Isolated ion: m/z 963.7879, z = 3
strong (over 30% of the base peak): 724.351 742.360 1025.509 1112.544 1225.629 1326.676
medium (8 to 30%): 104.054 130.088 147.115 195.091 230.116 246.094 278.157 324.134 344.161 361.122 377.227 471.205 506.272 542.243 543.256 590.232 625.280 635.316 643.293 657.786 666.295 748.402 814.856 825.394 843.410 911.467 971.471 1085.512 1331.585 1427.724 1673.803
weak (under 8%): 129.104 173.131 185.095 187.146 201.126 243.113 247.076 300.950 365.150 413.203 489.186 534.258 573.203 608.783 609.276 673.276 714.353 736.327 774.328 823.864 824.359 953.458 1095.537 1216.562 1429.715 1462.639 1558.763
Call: GHEFATVTQNMDMTTLSNYLEEVMK
Probability: 0.99
Not ruled out: none found
Modified residues: none
Elemental formula: C123H193N31O43S3
Error: +13.4 ppm
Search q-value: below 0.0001
From protein: Phosphoketolase family protein (KII88_08430, A0AB35G1H8)
Protein's organism: Leuconostoc gelidum
Observed mass: 2888.342 Da
Order taken from the database: G1-H2
Assigned peaks:
imm M 104.054
y1-H2O 129.104
y1-NH3 130.088
y1 147.115
internal TV-CO 173.131
b2 195.091
internal TV 201.126
internal TQ 230.116
internal QN 243.113
internal NM 246.094
internal MD 247.076
y2 278.157
b3 324.134
internal TQN 344.161
internal NMD 361.122
internal SNY 365.150
y3 377.227
b8-H2O++ 413.203
b4 471.205
y4 506.272
b10-H2O++ 534.258
b5 542.243
b10++ 543.256
b11++ 608.783
b6-H2O 625.280
y5 635.316
b6 643.293
b12-NH3++ 657.786
b12++ 666.295
b7-H2O 724.351
b7 742.360
y6 748.402
b15-H2O++ 823.864
b15-NH3++ 824.359
b8-H2O 825.394
b8 843.410
y7 911.467
b9-H2O 953.458
b9 971.471
y8 1025.509
b10 1085.512
y9 1112.544
b11 1216.562
y10 1225.629
y11 1326.676
b12 1331.585
y12 1427.724
b13 1462.639
y13 1558.763
y14 1673.803

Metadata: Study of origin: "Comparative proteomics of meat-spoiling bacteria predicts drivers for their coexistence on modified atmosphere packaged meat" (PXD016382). Experimental condition: material: bacterial cells; medium: meat simulation medium; time: exponential growth phase. The peptides come from proteins digested with trypsin. Recorded with HCD fragmentation (instrument: Q Exactive HF-X).